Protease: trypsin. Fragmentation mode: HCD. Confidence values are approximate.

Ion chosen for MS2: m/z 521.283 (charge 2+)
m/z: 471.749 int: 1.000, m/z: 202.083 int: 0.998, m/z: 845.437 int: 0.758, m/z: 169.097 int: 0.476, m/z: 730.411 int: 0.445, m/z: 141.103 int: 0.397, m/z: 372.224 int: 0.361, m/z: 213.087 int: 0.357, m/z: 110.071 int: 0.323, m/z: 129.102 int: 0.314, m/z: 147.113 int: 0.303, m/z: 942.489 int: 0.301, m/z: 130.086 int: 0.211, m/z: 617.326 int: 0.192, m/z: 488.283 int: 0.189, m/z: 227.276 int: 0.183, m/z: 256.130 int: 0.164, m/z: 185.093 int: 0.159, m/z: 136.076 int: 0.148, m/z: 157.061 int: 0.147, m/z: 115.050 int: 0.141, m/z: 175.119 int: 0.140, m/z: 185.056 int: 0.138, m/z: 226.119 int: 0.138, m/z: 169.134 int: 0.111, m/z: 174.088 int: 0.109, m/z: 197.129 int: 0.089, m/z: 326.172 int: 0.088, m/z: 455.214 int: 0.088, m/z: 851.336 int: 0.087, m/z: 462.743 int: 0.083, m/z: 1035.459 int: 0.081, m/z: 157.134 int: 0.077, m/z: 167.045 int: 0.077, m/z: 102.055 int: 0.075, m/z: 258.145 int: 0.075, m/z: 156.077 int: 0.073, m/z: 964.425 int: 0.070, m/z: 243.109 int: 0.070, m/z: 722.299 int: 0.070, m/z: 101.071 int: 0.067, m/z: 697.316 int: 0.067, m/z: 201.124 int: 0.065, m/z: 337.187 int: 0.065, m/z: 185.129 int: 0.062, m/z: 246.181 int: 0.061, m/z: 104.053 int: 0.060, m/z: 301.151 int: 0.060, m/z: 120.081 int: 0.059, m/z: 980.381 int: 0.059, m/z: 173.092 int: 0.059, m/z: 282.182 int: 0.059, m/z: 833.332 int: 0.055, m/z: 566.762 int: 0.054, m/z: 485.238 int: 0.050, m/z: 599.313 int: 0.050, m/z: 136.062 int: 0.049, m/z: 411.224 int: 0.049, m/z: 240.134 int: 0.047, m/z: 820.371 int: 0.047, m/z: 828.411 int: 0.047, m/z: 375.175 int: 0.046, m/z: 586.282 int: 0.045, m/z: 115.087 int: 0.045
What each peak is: 147.113 y(1); 246.181 y(2); 488.283 y(4); 617.326 y(5); 730.411 y(6); 845.437 y(7); 942.489 y(8); 471.749 y(8)^2; 197.129 b(2); 129.102 y(1)-H2O; 130.086 y(1)-NH3; 599.313 y(5)-H2O; 828.411 y(7)-NH3; 462.743 y(8)-H2O^2; 169.134 a(2); 326.172 int. PDL; 455.214 int. PDLE; 485.238 int. LENQ; 697.316 int. PDLENQ; 101.071 Q immonium; 102.055 E immonium
Call: VPDLENQVK
Reliability: firm
Mods: none
Formula: C45H76N12O16
Bond coverage: 7 of 8